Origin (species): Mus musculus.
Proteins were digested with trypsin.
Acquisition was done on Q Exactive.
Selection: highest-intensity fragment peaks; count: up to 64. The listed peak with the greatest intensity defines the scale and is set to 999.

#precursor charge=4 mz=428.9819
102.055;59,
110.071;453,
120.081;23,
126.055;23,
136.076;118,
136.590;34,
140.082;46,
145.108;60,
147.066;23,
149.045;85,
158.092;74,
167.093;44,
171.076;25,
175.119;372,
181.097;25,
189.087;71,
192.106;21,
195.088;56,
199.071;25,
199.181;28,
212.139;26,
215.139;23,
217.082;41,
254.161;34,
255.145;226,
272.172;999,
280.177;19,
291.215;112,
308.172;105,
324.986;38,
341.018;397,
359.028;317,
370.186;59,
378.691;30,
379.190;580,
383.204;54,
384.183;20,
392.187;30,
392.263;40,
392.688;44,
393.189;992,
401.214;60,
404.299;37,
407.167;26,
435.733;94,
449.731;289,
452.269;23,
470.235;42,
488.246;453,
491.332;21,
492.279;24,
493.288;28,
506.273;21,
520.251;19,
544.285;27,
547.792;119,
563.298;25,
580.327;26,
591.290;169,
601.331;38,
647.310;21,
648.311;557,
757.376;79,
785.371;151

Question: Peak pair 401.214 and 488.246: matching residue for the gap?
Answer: The residue matching the gap of 87.032 is serine (S), residue mass 87.032.

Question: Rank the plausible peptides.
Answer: [+144.1021]-YAPDGHLITLSEPR
Probability correct: 99%

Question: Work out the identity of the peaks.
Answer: immonium E at 102.055, immonium H at 110.071, immonium Y at 136.076, y2 2+ at 136.590, tag ion at 145.108, y1-NH3 at 158.092, internal GH-CO at 167.093, y1 at 175.119, internal SE-CO at 189.087, y3-H2O 2+ at 192.106, internal GH at 195.088, internal SE-H2O at 199.071, internal IT at 215.139, internal SE at 217.082, y2-H2O at 254.161, y2-NH3 at 255.145, y2 at 272.172, a1 at 280.177, b1 at 308.172, y3-H2O at 383.204, b6 2+ at 393.189, y3 at 401.214, internal PDGH at 407.167, b7 2+ at 449.731, y4-H2O at 470.235, y4 at 488.246, b8 2+ at 506.273, internal PDGHL at 520.251, b9-H2O 2+ at 547.792, a4 at 563.298, b4 at 591.290, y5 at 601.331, b5 at 648.311, a6 at 757.376, b6 at 785.371